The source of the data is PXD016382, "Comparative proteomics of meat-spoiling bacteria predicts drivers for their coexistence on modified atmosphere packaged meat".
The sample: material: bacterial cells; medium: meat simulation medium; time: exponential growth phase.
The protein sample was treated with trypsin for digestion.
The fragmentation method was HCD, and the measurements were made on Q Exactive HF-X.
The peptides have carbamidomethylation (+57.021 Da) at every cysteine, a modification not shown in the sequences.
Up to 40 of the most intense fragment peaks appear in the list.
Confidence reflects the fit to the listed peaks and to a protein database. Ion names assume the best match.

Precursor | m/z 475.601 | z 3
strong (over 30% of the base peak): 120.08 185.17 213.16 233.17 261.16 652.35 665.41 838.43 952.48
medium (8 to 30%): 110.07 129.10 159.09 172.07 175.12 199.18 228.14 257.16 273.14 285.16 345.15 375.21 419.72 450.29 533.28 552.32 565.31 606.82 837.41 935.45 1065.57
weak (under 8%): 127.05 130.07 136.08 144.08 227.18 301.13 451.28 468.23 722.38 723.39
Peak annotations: y1 at 175.12 | y3 at 450.29 | y4 at 565.31 | y5 at 652.35 | y6 at 838.43 | y6 2+ at 419.72 | y7 at 952.48 | y8 at 1065.57 | y8 2+ at 533.28 | y9 2+ at 606.82 | b2 at 213.16 | y7-NH3 at 935.45 | y7-NH3 2+ at 468.23 | a2 at 185.17 | internal IN at 228.14 | internal LF-CO at 233.17 | internal LF at 261.16 | internal NW-CO at 273.14 | internal NW at 301.13 | internal FIN at 375.21 | F immonium at 120.08 | W immonium at 159.09
Suggested sequence: VLFINWSDFKR - 0.99
Monoisotopic mass: 1423.7612 Da
Explained intensity: 74%
Bond coverage: 8 of 10
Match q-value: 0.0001
Neutral mass: 1423.781 Da